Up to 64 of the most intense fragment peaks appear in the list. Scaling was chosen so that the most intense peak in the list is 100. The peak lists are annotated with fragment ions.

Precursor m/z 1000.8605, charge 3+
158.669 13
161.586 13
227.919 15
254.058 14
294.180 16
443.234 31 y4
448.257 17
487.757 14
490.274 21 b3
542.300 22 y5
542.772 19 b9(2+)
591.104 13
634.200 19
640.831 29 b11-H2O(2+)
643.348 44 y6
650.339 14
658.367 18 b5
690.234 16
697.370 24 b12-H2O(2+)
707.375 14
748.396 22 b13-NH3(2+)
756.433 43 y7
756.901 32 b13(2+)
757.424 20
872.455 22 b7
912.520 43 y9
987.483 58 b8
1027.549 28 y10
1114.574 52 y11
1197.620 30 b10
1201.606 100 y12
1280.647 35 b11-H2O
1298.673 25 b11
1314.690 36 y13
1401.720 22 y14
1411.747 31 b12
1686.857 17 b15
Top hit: (cam)-YRIPADVDPLTITSSLSSDGVLTVNGPR
Confidence in the match: moderate
Measured neutral mass: 2999.560 Da

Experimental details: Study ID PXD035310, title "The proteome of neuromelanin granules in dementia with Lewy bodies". The analysed material came from Homo sapiens. Digest: trypsin. These are HCD spectra acquired on Orbitrap Fusion Lumos.